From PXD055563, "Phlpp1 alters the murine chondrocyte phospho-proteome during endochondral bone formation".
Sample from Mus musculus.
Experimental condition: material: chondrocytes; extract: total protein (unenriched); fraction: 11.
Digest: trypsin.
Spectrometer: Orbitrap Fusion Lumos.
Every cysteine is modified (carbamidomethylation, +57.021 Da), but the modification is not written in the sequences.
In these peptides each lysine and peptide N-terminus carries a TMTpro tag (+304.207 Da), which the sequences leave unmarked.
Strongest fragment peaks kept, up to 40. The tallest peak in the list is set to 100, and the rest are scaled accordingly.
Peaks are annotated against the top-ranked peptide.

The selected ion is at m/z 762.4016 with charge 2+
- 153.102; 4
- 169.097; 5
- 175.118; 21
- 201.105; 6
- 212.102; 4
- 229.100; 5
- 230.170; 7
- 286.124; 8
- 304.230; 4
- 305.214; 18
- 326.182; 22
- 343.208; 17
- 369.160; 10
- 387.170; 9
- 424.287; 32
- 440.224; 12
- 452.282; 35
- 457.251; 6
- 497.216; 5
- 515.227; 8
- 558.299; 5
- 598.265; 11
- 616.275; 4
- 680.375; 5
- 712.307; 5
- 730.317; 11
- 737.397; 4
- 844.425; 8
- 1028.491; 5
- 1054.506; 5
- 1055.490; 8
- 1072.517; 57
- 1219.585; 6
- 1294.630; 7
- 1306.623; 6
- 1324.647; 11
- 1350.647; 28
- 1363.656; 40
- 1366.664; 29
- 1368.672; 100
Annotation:
175.118	y1+ +R
343.208	y3+ +PA
457.251	y4+ +N
558.299	y5+ +T
844.425	y8+ +GTQ
1072.517	y10+ +PM
452.282	b1+ +F
680.375	b3+ +PM
737.397	b4+ +G
326.182	y3-NH3+
440.224	y4-NH3+
1054.506	y10-H2O+
1055.490	y10-NH3+
424.287	a1+
286.124	int. PMG
387.170	int. PMGT
515.227	int. PMGTQ
616.275	int. PMGTQT
305.214	cleaved tag
Candidate sequences:
1. FPMGTQTNPAR, 99%
Modified residues: only the fixed ones
Calculated monoisotopic mass: 1522.7887 Da
Cleavages seen: 7 of 10
Protein: Collagen alpha-1(XI) chain (Col11a1, Q61245)
Residues: 1593-1603
Precursor neutral mass: 1522.789 Da
Order taken from the database: P2-M3, T5-Q6, P9-A10